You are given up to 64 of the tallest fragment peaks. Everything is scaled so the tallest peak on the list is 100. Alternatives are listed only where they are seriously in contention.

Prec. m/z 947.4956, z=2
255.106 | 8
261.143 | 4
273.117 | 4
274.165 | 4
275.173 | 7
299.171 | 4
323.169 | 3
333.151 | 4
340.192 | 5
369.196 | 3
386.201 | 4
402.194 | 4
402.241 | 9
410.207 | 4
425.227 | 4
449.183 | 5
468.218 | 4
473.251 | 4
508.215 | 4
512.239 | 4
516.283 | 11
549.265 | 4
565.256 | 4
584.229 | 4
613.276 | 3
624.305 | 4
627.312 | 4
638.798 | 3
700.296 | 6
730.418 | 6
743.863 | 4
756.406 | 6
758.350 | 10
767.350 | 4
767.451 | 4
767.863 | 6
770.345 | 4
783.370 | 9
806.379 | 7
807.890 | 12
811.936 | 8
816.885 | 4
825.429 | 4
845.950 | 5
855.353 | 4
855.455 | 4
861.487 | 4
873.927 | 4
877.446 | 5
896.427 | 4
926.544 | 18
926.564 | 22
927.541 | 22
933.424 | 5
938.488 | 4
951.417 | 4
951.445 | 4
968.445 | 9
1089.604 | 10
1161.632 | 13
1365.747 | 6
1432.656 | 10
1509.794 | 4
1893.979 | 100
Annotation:
402.24  y3
516.28  y4
730.42  y6
926.54  y8
1089.60  y9
273.12  b3
386.20  b4
968.45  b10
845.95  y16-H2O++
255.11  b3-H2O
512.24  b6-H2O
951.42  b10-NH3
938.49  p-H2O++
1893.98  p
Sequences that fit:
* GQSLGSGFAYPVTINQVR	fairly confident
Modified residues: none; Calculated monoisotopic mass: 1892.9745 Da; Error: +1.2 ppm; Explained intensity: 41%; Cleavages seen: 7 of 17; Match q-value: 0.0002; Source protein: Polysaccharide deacetylase cpaM (cpaM, A0A0H3CCI5); Protein positions: 355-372; Observed mass: 1892.977 Da

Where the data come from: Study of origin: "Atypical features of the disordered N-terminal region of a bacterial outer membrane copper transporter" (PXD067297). The sample was sourced from Caulobacter vibrioides NA1000. Sample details: strain: NA1000; medium: PYE. Enzymatic digestion was performed using trypsin. The mass spectrometer used for acquisition was timsTOF Pro.